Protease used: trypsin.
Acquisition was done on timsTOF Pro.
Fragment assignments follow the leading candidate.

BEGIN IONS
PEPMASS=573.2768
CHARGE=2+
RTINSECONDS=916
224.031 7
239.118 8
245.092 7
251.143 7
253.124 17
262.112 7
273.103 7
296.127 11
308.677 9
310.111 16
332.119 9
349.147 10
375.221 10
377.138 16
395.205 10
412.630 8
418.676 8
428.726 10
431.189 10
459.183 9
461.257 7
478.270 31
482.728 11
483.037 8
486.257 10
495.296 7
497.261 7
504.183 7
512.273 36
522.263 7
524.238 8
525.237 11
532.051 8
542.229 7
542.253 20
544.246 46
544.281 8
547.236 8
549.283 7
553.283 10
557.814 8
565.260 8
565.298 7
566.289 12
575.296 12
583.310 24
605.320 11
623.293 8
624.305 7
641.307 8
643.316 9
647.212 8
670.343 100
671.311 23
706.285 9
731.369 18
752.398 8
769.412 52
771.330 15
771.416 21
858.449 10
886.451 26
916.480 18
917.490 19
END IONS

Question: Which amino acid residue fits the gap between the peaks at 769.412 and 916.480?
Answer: Spacing 147.068 -> phenylalanine (F), residue mass 147.068.

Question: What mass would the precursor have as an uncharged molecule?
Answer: 1144.539 Da, calculated as (m/z − 1.00728) × 2.

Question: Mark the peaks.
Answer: {"y3 +LDK": 375.221, "y4 +H": 512.273, "y5 +A": 583.310, "y6 +S": 670.343, "y7 +V": 769.412, "y8 +F": 916.480, "b3 +DNF": 377.138, "b7": 771.330, "y5-H2O": 565.298, "y5-NH3": 566.289, "y7-NH3": 752.398, "b4-NH3": 459.183, "a3": 349.147, "y8+i": 917.490}

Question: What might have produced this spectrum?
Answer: {"DNFVSAHLDK": "99%"}